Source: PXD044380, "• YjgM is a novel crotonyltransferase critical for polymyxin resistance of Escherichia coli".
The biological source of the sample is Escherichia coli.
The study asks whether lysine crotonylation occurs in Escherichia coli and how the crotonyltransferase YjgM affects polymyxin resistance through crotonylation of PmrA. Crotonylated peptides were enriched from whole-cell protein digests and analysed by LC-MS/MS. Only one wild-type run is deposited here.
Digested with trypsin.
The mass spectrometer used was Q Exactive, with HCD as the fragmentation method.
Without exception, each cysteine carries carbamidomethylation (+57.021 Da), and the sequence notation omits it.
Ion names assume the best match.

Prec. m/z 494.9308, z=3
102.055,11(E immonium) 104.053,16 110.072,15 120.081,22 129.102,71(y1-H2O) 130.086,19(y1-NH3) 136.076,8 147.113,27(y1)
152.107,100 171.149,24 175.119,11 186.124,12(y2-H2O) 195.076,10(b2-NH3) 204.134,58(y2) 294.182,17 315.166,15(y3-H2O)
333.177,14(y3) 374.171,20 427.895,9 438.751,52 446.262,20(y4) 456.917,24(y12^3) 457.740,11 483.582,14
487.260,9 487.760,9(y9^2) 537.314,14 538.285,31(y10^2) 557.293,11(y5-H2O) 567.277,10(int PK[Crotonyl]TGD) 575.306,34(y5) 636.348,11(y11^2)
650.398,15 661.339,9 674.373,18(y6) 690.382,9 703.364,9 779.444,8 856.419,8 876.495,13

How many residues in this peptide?
13 amino acid residues.

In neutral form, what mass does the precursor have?
1481.771 Da, which is the difference m/z − 1.00728 multiplied by 3.

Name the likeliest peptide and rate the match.
NPK[Crotonyl]TGDKVELEGK (confidence 98%)